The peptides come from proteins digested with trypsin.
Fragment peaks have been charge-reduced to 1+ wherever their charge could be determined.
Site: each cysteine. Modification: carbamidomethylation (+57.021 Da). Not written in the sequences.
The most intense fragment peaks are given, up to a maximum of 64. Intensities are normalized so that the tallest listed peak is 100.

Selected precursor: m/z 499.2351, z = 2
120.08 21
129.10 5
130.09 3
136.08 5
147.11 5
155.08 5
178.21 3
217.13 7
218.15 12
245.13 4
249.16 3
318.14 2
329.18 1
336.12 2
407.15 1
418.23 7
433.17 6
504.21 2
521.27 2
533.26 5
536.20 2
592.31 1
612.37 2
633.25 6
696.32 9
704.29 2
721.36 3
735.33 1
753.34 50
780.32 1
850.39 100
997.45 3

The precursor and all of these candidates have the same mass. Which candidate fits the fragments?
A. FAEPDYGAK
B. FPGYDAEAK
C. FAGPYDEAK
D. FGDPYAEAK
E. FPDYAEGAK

The answer is B, FPGYDAEAK. Looking at matched b and y ions, we get 4 for A, 9 for B, 4 for C, 5 for D and 6 for E.

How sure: almost certain, 99%
Peak assignments: imm(F) (120.08), y(1)-H2O (129.10), y(1)-NH3 (130.09), imm(Y) (136.08), y(1) (147.11), internal PG (155.08), a(2) (217.13), y(2) (218.15), b(2) (245.13), internal PGY (318.14), y(3)-H2O (329.18), internal GYD (336.12), y(4) (418.23), internal PGYD (433.17), internal PGYDA (504.21), y(5) (533.26), internal PGYDAE (633.25), y(6) (696.32), y(7)-H2O (735.33), y(7) (753.34), b(7) (780.32), y(8) (850.39)